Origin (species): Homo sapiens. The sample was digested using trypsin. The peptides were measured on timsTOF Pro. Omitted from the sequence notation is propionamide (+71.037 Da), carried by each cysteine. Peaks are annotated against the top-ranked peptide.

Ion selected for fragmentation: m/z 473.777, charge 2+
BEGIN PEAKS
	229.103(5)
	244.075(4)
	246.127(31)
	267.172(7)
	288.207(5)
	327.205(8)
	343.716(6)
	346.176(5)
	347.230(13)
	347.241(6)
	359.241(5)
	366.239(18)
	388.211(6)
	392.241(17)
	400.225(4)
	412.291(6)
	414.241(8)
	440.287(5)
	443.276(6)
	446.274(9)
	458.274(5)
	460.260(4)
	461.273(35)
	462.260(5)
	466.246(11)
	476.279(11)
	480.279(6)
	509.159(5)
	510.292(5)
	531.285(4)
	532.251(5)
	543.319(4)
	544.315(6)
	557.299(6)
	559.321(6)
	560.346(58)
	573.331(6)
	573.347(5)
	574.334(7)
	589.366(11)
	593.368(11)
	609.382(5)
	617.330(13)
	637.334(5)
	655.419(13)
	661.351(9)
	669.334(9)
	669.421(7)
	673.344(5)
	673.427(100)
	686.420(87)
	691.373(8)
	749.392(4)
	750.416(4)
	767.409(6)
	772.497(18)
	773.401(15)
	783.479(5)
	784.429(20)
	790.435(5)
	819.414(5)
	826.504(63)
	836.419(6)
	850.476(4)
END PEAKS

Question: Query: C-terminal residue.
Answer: Lysine, i.e. K.

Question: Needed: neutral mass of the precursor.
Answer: With 1.00728 as the proton mass, (m/z − 1.00728) × 2 = 945.539 Da.

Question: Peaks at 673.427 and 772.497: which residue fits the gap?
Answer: Gap of 99.070 observed, consistent with residue mass 99.068 for valine (V).

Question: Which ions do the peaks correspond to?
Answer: {"673.43": "y6", "560.35": "y5", "461.27": "y4", "246.13": "a2", "772.50": "y7", "347.23": "y3", "655.42": "y6-H2O", "327.21": "int LVN", "440.29": "int LVNL", "543.32": "y5-NH3"}

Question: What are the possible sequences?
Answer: {"CVLVNLSK": "99%"}

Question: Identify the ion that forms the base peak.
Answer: The ion observed at m/z 673.427 is y6. It represents the last 6 residues (LVNLSK), charge 1+.

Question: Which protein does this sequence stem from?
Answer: NudC domain-containing protein 3 (NUDCD3, Q8IVD9), residues 260 to 267.

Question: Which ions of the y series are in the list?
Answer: y3, y4, y5, y6 and y7.